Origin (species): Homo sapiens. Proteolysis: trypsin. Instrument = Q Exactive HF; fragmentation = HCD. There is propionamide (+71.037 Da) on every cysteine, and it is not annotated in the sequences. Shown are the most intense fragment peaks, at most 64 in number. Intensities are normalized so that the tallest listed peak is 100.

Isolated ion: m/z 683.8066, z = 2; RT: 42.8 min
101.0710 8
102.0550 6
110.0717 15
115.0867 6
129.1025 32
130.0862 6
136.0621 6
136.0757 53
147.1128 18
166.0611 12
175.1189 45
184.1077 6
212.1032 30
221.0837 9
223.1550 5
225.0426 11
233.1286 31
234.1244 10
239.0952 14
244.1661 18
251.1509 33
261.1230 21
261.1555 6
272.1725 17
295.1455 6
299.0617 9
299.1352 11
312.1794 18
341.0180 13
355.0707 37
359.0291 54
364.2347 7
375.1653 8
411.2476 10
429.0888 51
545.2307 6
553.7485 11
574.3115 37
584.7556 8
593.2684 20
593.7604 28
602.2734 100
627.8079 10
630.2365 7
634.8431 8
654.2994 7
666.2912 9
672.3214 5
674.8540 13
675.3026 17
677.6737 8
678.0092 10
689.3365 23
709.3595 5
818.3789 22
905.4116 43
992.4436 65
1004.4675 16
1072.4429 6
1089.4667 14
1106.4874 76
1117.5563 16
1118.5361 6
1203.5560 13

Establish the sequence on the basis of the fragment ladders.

A neutral mass of 1365.599 Da follows from the precursor at m/z 683.8066 with charge 2+.

y ions, from the C-terminus, starting at water plus a proton (19.018):
y1 175.1189: +156.1011 = R
y2 312.1794: +137.0605 = H
y3 411.2476: +99.0682 = V
y4 574.3115: +163.0639 = Y
y5 689.3365: +115.0250 = D
y6 818.3789: +129.0424 = E
y7 905.4116: +87.0327 = S
y8 992.4436: +87.0320 = S
y9 1106.4874: +114.0438 = N
End of the y ladder to MH+: 260.12 = maybe L/I + M(+15.99), or P + Y; order not shown

b series, reading in from the N-terminus, initial value a proton (1.007):
b2 261.1230: +260.1157 = maybe L/I + M(+15.99), or P + Y; order not shown
b3 375.1653: +114.0423 = N

Putting the steps together: {260.1157}NSSEDYVHR. This is not a full sequence.

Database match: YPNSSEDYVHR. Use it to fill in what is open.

260.1157 Da is YP, whose residues add up to 260.116.
Total: 1365.595 Da calculated, 1365.599 Da from the precursor.

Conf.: 99%
Assigned peaks:
m/z 175.1189: y_1
m/z 312.1794: y_2
m/z 411.2476: y_3
m/z 574.3115: y_4
m/z 689.3365: y_5
m/z 818.3789: y_6
m/z 905.4116: y_7
m/z 992.4436: y_8
m/z 1106.4874: y_9
m/z 553.7485: y_9^2
m/z 602.2734: y_10^2
m/z 261.1230: b_2
m/z 375.1653: b_3
m/z 1089.4667: y_9-NH3
m/z 545.2307: y_9-NH3^2
m/z 593.2684: y_10-H2O^2
m/z 593.7604: y_10-NH3^2
m/z 233.1286: a_2
m/z 184.1077: PN-CO internal
m/z 212.1032: PN internal
m/z 299.1352: PNS internal
m/z 630.2365: PNSSED internal
m/z 102.0550: imm(E)
m/z 110.0717: imm(H)
m/z 136.0757: imm(Y)